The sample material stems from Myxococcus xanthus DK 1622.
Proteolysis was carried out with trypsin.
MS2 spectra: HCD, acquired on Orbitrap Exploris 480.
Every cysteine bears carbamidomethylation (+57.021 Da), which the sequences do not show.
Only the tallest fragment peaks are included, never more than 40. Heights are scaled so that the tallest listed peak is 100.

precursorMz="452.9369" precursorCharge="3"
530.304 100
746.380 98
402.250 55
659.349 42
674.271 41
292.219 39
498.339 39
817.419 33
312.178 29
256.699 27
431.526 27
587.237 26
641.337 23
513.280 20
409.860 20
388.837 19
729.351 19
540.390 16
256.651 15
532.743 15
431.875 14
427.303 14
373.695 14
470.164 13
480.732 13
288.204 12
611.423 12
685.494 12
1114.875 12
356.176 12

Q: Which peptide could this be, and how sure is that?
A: KKAVLASEQNLR
Match probability: 99%

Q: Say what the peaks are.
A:
288.20 → y2
402.25 → y3
530.30 → y4
659.35 → y5
746.38 → y6
373.70 → y6^2
817.42 → y7
427.30 → b4
540.39 → b5
611.42 → b6
513.28 → y4-17
641.34 → y5-18
729.35 → y6-17

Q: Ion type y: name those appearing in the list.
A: y2, y3, y4, y5, y6 and y7.